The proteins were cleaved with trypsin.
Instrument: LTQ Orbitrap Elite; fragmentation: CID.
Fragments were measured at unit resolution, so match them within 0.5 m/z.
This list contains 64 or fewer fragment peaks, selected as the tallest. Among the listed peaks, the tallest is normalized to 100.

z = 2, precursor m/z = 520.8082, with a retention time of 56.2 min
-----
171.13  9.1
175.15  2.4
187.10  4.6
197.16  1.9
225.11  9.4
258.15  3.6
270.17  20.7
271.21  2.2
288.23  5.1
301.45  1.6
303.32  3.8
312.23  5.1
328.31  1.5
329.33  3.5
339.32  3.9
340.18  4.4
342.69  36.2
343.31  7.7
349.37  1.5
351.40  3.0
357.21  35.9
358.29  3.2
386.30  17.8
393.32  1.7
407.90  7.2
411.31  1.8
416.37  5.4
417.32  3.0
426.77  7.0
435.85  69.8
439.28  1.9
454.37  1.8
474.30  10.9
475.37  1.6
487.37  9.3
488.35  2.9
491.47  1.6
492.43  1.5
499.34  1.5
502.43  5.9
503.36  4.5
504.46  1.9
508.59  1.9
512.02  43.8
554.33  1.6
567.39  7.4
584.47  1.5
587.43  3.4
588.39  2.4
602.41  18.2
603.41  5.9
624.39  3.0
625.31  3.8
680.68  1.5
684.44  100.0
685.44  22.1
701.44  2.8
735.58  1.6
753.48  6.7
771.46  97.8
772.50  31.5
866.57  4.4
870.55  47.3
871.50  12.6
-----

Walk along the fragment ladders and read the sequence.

Given a precursor m/z of 520.8082 and a charge of 2+, the neutral mass equals 1039.602 Da.

The y ladder begins at 19.018 (water plus a proton) and is read from the C-terminus:
y1 175.15: +156.13 = R
y2 288.23: +113.08 = L/I
y3 417.32: +129.09 = E
y4 474.30: +56.98 = G
y5 587.43: +113.13 = L/I
y6 684.44: +97.01 = P
y7 771.46: +87.02 = S
y8 870.55: +99.09 = V
What is left from the last y ion to MH+: 170.06 = a gap that could be A + V, or G + L/I

Here is the b series, read from the N-terminus and starting from a proton (1.007):
b2 171.13: +170.12 = a gap that could be A + V, or G + L/I
b3 270.17: +99.04 = V
b4 357.21: +87.04 = S
b6 567.39: +210.18 = a gap that could be L/I + P
b7 624.39: +57.00 = G
b9 866.57: +242.18 = a gap that could be E + L/I, or K/Q + N
Gap between the last b ion and the whole peptide (MH+, less water): 156.03 = R

Partial sequence: [170.12 Da]VSPLGELR. Leu and Ile weigh the same, so both are written L.

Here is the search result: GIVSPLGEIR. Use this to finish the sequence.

GI weighs 170.106, for the gap of 170.12.
The peptide's calculated mass is 1039.603 Da.

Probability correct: 0.99
Ions assigned: 175.15: y1 | 288.23: y2 | 417.32: y3 | 474.30: y4 | 587.43: y5 | 684.44: y6 | 342.69: y6(2+) | 771.46: y7 | 386.30: y7(2+) | 870.55: y8 | 435.85: y8(2+) | 171.13: b2 | 270.17: b3 | 357.21: b4 | 567.39: b6 | 624.39: b7 | 866.57: b9 | 339.32: b4-H2O | 329.33: a4 | 512.02: precursor-H2O(2+) | 358.29: b4 iso1 | 475.37: y4 iso1 | 685.44: y6 iso1 | 772.50: y7 iso1 | 871.50: y8 iso1